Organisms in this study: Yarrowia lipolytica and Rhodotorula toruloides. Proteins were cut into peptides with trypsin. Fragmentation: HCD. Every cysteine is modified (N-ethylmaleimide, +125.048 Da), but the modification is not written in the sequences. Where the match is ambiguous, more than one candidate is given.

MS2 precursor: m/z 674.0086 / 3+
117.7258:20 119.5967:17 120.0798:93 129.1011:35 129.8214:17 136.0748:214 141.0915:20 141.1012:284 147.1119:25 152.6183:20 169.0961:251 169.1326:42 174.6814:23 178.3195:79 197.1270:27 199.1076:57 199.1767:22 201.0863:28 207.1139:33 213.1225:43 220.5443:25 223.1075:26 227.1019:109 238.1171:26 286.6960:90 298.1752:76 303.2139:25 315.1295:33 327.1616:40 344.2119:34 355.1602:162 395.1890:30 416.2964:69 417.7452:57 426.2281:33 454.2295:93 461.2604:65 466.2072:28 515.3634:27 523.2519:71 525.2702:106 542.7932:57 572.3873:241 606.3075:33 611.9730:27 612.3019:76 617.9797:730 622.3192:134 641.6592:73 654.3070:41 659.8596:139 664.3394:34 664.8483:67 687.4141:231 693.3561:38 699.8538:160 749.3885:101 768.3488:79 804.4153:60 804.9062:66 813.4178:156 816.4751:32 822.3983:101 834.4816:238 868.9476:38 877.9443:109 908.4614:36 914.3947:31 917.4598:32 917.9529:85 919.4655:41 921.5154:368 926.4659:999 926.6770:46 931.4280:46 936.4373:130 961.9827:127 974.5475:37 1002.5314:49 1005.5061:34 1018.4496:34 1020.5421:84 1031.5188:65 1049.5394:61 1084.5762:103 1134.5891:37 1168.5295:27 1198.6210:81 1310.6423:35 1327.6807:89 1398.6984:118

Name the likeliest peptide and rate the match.
PAPEQVAENYSFDGVIRK
Probability: 99%
Could also be: none found

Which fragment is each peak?
926.4659: y_16(2+) | 617.9797: y_16(3+) | 921.5154: y_8 | 141.1012: a_2 | 169.0961: b_2 | 572.3873: y_5 | 834.4816: y_7 | 687.4141: y_6 | 136.0748: imm Y | 355.1602: int PEQ | 699.8538: y_12(2+) | 813.4178: y_14(2+) | 622.3192: b_6 | 936.4373: b_9 | 961.9827: y_17(2+) | 1398.6984: y_12 | 877.9443: y_15(2+) | 227.1019: int PE | 525.2702: int PEQVA | 1084.5762: y_9 | 749.3885: y_13(2+) | 822.3983: b_8 | 454.2295: int PEQV | 120.0798: imm F | 286.6960: y_5(2+) | 917.9529: y_16-NH3(2+) | 1198.6210: y_10 | 641.6592: y_17(3+) | 523.2519: b_5 | 416.2964: y_3 | 804.9062: y_14-NH3(2+) | 461.2604: y_8(2+) | 804.4153: y_14-H2O(2+) | 199.1076: int PE-CO | 542.7932: y_9(2+) | 417.7452: y_7(2+) | 654.3070: int PEQVAE | 693.3561: b_7 | 1310.6423: y_11-NH3 | 129.1011: y_1-H2O | 344.2119: y_6(2+) | 664.3394: y_11(2+) | 315.1295: int AEN | 816.4751: y_7-H2O | 917.4598: y_16-H2O(2+) | 395.1890: b_4 | 201.0863: int AE | 1168.5295: b_11-H2O | 515.3634: y_4 | 147.1119: y_1 | 303.2139: y_2